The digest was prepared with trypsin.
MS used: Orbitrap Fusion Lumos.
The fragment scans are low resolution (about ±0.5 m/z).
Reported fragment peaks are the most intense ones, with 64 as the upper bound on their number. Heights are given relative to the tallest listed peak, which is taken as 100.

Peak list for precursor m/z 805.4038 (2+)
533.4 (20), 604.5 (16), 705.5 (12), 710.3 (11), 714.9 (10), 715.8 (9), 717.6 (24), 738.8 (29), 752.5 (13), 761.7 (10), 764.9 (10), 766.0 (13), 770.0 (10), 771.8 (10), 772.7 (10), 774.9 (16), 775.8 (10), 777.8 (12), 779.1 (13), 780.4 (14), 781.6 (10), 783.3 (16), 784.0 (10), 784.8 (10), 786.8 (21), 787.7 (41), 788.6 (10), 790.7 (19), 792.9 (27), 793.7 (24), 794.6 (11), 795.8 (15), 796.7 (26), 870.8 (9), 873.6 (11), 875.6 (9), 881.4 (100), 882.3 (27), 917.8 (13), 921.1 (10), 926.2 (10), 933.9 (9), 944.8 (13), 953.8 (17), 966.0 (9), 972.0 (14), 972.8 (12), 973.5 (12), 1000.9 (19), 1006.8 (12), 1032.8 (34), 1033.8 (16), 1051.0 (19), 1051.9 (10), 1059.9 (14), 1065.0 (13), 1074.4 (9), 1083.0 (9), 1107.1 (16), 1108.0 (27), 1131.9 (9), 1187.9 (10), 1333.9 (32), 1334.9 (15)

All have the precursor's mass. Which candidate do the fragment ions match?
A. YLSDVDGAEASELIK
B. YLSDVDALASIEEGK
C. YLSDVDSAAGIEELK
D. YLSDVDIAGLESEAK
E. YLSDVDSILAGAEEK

Choice E (YLSDVDSILAGAEEK). A count of matched b and y ions gives 5 for A, 4 for B, 5 for C, 4 for D and 9 for E.

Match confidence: 99%
Identified fragments: 533.4 -> y5, 604.5 -> y6, 717.6 -> y7, 796.7 -> p-H2O²⁺, 875.6 -> b8-H2O, 917.8 -> y9, 1006.8 -> b9, 1032.8 -> y10, 1033.8 -> y10 13C, 1131.9 -> y11, 1333.9 -> y13